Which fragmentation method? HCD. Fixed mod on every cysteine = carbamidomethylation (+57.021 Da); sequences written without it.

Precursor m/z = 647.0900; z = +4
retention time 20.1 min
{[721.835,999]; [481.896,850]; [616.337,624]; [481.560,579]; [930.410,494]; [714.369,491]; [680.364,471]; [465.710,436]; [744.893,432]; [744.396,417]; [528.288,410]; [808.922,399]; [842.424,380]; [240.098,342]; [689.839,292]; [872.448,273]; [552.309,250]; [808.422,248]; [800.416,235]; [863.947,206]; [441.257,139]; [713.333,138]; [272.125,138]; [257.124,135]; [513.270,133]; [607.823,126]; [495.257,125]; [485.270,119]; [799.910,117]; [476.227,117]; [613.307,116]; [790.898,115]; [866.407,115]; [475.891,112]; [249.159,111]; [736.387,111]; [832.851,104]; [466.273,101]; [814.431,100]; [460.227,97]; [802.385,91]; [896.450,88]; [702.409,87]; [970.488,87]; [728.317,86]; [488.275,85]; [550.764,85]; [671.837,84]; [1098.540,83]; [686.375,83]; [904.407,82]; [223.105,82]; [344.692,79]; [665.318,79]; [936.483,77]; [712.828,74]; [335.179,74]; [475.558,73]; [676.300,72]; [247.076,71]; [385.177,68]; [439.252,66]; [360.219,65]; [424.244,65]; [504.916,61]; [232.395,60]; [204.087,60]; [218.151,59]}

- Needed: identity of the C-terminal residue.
  Arginine, i.e. R.

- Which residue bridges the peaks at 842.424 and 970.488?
  The difference is 128.064, which corresponds to glutamine (Q), residue mass 128.059.

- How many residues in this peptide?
  A total of 21 residues.

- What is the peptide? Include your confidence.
  RGLNSWQQQQQQQQQPRPPPR, probability 90%

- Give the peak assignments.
  y10++ (616.337), b6 (714.369), y11++ (680.364), y12++ iso1 (744.893), y12++ (744.396), b5 (528.288), y13++ iso1 (808.922), b7 (842.424), y14++ (872.448), y9++ (552.309), y13++ (808.422), y14-NH3++ (863.947), b4 (441.257), y10-NH3++ (607.823), y13-NH3++ (799.910), y4 (466.273), a7 (814.431), y6-NH3 (702.409), b8 (970.488), y8++ (488.275), b9 (1098.540), a6 (686.375), y15++ (936.483), y6++ (360.219), y7++ (424.244)

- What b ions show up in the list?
  b4, b5, b6, b7, b8 and b9.

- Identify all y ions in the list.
  y4, y6, y7, y8, y9, y10, y11, y12, y13, y14 and y15.

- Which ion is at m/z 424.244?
  The signal at m/z 424.244 is annotated y7++: the last 7 residues (QPRPPPR), charge 2+.